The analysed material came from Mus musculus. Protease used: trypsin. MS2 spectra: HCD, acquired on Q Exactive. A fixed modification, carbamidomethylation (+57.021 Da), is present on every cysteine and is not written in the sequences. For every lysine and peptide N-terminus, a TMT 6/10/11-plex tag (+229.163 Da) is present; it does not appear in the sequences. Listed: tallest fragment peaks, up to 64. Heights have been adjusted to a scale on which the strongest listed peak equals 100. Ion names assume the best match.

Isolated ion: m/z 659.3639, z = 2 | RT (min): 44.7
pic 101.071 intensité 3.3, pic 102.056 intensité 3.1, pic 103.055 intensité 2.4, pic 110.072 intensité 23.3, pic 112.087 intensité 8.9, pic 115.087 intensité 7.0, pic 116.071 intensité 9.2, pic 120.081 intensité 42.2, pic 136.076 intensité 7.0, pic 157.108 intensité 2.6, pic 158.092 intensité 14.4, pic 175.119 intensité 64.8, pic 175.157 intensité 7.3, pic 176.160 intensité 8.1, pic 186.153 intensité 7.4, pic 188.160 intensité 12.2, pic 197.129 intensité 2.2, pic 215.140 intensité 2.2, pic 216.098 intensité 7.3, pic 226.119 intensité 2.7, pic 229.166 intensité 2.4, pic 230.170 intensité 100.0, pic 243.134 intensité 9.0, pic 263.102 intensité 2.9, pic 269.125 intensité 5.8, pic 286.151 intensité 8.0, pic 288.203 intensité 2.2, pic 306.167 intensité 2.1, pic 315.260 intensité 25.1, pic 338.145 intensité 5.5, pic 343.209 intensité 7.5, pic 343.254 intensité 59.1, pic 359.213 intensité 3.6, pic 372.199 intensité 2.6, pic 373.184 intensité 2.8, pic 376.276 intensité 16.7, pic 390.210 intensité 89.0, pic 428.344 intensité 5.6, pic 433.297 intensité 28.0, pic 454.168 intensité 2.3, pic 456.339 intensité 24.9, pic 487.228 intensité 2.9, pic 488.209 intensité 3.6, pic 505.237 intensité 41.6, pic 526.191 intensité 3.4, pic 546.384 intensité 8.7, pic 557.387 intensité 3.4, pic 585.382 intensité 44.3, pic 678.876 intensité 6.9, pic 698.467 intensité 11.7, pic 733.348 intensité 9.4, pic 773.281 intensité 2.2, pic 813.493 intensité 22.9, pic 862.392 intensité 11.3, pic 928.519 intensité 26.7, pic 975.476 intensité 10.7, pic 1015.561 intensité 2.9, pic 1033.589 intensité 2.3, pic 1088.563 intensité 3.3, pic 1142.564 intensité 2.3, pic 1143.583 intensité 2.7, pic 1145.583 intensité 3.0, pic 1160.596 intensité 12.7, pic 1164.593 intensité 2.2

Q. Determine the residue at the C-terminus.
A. The residue is arginine (R).

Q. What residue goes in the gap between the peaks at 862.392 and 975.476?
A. The spacing comes out at 113.084. That corresponds to leucine or isoleucine (L/I), residue mass 113.084.

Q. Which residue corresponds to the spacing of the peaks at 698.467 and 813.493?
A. The interval measures 115.026 and matches aspartate (D), residue mass 115.027.

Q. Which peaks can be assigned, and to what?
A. 175.119 y1 +R, 390.210 y3 +SQ, 505.237 y4 +D, 733.348 y6 +LD, 862.392 y7 +E, 975.476 y8 +I, 343.254 b1 +L, 456.339 b2 +I, 585.382 b3 +E, 698.467 b4 +L, 813.493 b5 +D, 928.519 b6 +D, 1015.561 b7 +S, 157.108 y1-H2O, 158.092 y1-NH3, 286.151 y2-NH3, 372.199 y3-H2O, 373.184 y3-NH3, 487.228 y4-H2O, 488.209 y4-NH3, 315.260 a1, 428.344 a2, 557.387 a3, 215.140 int(IE-CO), 216.098 int(SQ), 243.134 int(IE), 101.071 imm. Q, 102.056 imm. E, 112.087 imm. R-NH3, 230.170 intact tag

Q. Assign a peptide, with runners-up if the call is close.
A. LIELDDSQR 0.99

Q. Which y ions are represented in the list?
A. y1, y3, y4, y6, y7 and y8.

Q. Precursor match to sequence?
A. A theoretical m/z of 659.3642 puts the error at -0.5 ppm.

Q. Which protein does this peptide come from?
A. DENN domain-containing protein 4C (Dennd4c, A6H8H2), residues 673 to 681.